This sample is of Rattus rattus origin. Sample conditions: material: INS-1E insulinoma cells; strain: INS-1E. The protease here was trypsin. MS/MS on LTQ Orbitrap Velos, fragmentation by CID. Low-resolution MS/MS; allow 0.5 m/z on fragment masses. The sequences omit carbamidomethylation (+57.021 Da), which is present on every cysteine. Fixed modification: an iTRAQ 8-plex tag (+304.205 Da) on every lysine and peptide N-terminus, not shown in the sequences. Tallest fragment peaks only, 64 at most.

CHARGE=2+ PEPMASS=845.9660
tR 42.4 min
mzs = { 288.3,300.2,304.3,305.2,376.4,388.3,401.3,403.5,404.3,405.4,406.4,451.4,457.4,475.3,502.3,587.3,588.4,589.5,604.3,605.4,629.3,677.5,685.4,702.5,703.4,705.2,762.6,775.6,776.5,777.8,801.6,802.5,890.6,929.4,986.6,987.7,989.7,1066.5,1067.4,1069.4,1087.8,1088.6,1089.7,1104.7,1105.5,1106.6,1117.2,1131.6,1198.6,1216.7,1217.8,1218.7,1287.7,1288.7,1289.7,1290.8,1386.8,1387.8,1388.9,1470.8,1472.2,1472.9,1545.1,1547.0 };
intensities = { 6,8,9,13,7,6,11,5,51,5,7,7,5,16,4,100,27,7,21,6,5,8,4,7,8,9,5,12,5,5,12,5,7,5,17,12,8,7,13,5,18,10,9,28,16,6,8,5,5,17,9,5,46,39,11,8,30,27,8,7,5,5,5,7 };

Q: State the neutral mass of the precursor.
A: (m/z − 1.00728) × 2 = 1689.917 Da.

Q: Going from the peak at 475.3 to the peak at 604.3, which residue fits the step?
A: The spacing of 129.0 matches glutamate (E), whose residue mass is 129.0.

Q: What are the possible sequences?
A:
1. VAETGQVDGELIR (very high, 99%)

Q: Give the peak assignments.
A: 288.3 y2+, 376.4 a1+, 401.3 y3+, 404.3 b1+, 405.4 b1+ 13C, 457.4 b2-H2O+, 475.3 b2+, 587.3 y5+, 588.4 y5+ 13C, 604.3 b3+, 605.4 b3+ 13C, 677.5 a4+, 685.4 y6-NH3+, 702.5 y6+, 762.6 b5+, 801.6 y7+, 802.5 y7+ 13C, 890.6 b6+, 986.6 y9+, 987.7 y9+ 13C, 989.7 b7+, 1087.8 y10+, 1088.6 y10+ 13C, 1104.7 b8+, 1105.5 b8+ 13C, 1198.6 y11-H2O+, 1216.7 y11+, 1217.8 y11+ 13C, 1287.7 y12+, 1288.7 y12+ 13C, 1386.8 b11-NH3+, 1387.8 b11-NH3+ 13C

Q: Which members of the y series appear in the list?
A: y2, y3, y5, y6, y7, y9, y10, y11 and y12.

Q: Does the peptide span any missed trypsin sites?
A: No site was missed.

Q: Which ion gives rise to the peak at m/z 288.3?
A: Assignment for m/z 288.3: y2+, i.e. the last 2 residues (IR), charge 1+.

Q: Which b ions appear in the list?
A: b1, b2, b3, b5, b6, b7 and b8.